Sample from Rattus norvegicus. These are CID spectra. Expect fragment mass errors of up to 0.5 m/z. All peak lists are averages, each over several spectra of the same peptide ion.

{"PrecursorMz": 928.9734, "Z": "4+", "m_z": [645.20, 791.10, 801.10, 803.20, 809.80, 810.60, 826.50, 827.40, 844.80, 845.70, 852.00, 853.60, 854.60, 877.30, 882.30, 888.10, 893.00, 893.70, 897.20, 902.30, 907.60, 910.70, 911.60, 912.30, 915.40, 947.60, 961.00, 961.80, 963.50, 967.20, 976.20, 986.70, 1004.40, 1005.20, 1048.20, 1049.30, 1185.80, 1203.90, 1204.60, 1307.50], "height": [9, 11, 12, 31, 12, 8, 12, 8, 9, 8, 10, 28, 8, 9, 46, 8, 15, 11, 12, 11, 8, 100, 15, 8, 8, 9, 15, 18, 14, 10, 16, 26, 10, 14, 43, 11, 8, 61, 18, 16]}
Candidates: {"RQQADFVDLSFPTISSTGPNGAIIHYAPIPETNR": "90%"}
Formula: C165H254N46O52
Bond coverage: 8 of 33
Protein match: Xaa-Pro aminopeptidase 1 (Xpnpep1, O54975)
Position in protein: 371-404
Protein's organism: Rattus norvegicus
Order taken from the database: R1-S10, P12-I14, P19-A27, P28-R34
Ions assigned: 809.80 [b14^2] | 826.50 [y7] | 852.00 [y24^3] | 853.60 [b15^2] | 882.30 [y16^2] | 897.20 [y8 or b16^2] | 910.70 [y17^2] | 947.60 [b17^2] | 961.00 [y18^2] | 976.20 [b18^2] | 1004.40 [y19^2] | 1048.20 [y20^2] | 1203.90 [y23^2] | 1307.50 [b11]